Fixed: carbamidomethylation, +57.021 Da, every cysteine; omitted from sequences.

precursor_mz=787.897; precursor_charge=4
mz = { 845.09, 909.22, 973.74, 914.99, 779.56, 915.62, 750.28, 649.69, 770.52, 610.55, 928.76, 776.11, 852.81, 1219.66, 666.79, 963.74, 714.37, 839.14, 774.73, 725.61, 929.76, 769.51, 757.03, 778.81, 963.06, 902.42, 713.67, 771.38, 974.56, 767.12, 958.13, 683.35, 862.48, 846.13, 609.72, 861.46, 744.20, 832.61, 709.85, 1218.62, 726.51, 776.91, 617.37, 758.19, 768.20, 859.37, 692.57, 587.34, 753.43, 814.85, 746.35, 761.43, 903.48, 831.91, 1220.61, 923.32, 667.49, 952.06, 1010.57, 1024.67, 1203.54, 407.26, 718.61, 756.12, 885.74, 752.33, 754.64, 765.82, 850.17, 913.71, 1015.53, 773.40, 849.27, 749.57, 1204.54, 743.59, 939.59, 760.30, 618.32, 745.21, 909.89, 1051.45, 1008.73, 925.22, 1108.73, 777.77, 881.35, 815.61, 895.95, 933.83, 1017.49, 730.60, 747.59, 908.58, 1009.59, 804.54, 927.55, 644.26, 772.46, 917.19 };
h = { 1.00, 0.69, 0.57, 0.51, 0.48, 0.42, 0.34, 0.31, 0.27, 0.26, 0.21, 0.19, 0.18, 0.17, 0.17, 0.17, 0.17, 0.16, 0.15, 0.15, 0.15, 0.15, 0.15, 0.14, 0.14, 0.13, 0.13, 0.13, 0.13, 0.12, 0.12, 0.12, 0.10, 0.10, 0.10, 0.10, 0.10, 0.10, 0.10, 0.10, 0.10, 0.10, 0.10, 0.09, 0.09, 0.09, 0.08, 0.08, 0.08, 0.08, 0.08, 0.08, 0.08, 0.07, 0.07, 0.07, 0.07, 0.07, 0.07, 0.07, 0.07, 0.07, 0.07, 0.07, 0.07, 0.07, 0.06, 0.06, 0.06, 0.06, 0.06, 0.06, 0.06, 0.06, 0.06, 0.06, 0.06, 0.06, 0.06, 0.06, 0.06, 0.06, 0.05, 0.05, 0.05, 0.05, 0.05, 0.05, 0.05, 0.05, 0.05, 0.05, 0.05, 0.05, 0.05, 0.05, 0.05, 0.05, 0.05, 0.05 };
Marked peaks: y9 = 1010.57 | y14^2 = 725.61 | y19^2 = 973.74 | y19^3 = 649.69 | y20^3 +T = 683.35 | y25^3 = 845.09 | y27^3 +PL = 914.99 | b3 +DYQ = 407.26 | b5 +PL = 617.37 | b6 +P = 714.37 | b8 +GM = 902.42 | b11 +AET = 1203.54 | b24^2 = 1219.66 | b8 iso1 = 903.48 | b11 iso1 = 1204.54
ID: DYQPLPGMAETPSVNVPGVVSTVVQDSPHK, probability 99%
Elemental formula: C138H218N36O46S | Calculated mass: 3147.5547 Da | Bonds covered: 9 of 29 | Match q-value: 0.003 | Measured neutral mass: 3147.559 Da

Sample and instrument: Material from Magallana gigas was analysed. Protein digestion was performed with trypsin. MS2 resolution: low (0.5 m/z tolerance).